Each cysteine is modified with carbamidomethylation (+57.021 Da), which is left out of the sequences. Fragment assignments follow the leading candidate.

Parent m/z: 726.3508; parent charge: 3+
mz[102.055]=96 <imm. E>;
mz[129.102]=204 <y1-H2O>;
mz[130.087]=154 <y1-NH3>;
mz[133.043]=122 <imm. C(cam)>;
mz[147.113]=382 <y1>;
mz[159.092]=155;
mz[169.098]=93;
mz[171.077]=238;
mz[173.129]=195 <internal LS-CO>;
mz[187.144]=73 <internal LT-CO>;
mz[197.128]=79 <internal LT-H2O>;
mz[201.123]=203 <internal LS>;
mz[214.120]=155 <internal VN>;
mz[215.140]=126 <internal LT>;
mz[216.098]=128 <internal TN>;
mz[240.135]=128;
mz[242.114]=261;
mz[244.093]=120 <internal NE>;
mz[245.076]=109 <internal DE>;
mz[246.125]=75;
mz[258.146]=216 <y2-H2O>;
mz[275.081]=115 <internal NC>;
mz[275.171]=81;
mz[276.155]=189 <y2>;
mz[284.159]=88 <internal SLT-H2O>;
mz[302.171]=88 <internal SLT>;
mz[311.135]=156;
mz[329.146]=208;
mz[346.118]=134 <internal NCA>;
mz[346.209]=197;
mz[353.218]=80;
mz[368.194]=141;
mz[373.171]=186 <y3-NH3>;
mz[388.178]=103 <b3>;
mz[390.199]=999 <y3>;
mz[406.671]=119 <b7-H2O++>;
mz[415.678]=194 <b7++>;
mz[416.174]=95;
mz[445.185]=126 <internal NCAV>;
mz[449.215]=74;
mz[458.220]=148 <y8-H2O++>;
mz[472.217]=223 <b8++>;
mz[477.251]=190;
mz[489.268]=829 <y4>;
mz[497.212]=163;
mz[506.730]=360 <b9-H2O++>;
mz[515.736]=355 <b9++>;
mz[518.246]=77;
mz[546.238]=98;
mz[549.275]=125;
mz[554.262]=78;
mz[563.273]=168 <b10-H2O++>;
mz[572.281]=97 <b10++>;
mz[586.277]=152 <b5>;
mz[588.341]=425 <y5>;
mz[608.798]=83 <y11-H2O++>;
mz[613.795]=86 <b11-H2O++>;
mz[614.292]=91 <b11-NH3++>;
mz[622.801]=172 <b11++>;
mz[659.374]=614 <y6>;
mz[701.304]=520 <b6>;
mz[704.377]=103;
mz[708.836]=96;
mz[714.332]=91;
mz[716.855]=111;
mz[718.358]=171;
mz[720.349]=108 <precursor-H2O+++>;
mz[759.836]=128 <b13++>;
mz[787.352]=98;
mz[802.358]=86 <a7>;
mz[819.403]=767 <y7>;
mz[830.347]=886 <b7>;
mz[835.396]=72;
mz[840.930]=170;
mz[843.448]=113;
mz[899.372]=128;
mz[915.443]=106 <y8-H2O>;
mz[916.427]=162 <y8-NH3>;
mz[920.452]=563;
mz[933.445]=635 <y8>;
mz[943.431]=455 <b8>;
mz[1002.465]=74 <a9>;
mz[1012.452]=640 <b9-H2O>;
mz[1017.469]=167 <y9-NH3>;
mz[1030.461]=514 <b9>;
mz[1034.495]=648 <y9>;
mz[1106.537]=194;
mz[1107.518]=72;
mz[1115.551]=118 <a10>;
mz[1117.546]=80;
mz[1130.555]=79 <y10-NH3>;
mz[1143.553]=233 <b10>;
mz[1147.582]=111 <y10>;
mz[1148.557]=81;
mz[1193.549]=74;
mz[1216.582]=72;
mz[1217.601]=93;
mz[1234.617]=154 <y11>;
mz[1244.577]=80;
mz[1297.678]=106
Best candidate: ARCPTDELSLTNCAVVNEK
How sure: 99%
Calculated monoisotopic mass: 2176.0253 Da | Precursor error: +2.4 ppm | Bond coverage: 15 of 18 | From protein: Vesicle-fusing ATPase (NSF, P46459) | Protein positions: 9-27 | Observed mass: 2176.031 Da | Order not fixed by the main ion series: A1-C3, P4-T5

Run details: Source organism: Homo sapiens. Experimental condition: material: colorectal tissue, microdissected cells (FFPE); clinical group: adenoma. MS/MS fragmentation: HCD.